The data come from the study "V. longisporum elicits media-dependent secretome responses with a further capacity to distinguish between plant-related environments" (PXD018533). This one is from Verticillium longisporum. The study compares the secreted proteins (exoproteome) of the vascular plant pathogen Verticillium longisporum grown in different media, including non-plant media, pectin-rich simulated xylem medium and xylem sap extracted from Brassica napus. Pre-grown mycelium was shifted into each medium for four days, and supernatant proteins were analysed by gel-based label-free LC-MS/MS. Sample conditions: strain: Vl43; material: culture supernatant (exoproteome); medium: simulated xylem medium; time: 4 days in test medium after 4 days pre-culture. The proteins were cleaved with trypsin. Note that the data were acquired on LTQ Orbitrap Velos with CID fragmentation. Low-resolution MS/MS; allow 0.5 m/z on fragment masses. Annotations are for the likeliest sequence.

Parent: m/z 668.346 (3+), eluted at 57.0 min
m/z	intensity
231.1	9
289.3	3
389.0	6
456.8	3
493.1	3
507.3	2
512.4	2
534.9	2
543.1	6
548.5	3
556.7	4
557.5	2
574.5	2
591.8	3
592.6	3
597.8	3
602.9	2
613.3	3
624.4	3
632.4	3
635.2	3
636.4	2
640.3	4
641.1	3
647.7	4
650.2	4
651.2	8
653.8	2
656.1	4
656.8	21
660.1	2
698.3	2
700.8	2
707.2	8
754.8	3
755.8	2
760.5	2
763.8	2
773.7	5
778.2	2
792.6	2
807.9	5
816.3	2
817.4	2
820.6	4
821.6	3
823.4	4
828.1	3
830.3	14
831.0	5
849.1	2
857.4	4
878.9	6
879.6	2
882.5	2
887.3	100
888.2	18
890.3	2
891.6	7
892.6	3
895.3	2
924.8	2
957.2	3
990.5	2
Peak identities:
y15^2 887.3
y14^2 830.3
b2 231.1
y8 891.6
y8 M+1 892.6
y9 990.5
Peptide call: TENLW[Dioxidation]SHLVALNDIAFK [85%]; another sequence or form [15%]
Modified residues: dioxidation on W5 | Formula: C91H139N23O28 | Theoretical neutral mass: 2002.0160 Da | Explained intensity: 38% | Bonds covered: 4 of 16 | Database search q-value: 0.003